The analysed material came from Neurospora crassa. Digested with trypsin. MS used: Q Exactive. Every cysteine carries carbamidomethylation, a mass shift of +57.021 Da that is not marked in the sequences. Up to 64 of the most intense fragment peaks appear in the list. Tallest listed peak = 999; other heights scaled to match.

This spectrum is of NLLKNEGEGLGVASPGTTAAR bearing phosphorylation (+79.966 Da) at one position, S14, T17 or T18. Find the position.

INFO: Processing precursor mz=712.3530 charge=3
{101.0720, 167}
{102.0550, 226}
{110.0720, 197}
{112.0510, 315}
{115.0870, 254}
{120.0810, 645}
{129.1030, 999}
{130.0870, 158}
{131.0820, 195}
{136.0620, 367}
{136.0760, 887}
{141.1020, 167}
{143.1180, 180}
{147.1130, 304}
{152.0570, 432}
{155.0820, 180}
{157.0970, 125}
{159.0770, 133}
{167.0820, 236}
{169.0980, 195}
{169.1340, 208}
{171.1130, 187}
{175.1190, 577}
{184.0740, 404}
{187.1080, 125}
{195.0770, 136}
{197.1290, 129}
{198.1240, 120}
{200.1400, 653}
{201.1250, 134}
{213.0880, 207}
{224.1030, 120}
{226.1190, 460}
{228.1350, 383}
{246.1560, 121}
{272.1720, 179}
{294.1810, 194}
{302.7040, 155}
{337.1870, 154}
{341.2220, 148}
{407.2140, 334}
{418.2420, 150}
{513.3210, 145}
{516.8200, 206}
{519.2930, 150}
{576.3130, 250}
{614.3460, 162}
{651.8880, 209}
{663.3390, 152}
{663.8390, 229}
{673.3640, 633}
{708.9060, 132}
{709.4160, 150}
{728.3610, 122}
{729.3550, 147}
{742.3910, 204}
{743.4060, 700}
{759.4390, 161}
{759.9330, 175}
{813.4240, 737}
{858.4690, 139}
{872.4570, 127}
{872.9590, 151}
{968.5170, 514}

The ions y(7)++ at 337.1870, y(6) at 576.3130 and y(7) at 673.3640 fit S14 and not T17. y(7)++ at 337.1870, y(6) at 576.3130 and y(7) at 673.3640 can be matched with the modification on S14, but not with it on T18. With the modification at S14, the peptide reads NLLKNEGEGLGVAS(ph)PGTTAAR.

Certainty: confident, 99%
Identified fragments: y(9)-H3PO4 = 813.4240; a(2) = 200.1400; y(7) = 673.3640; y(1) = 175.1190; b(2) = 228.1350; y(9)-H3PO4++ = 407.2140; y(6) = 576.3130; y(15)-H3PO4++ iso1 = 663.8390; imm E = 102.0550; y(8)-H3PO4 = 742.3910; y(7)++ = 337.1870; y(15)-H3PO4++ = 663.3390; y(5) = 519.2930; y(4) = 418.2420; b(3) = 341.2220; y(2) = 246.1560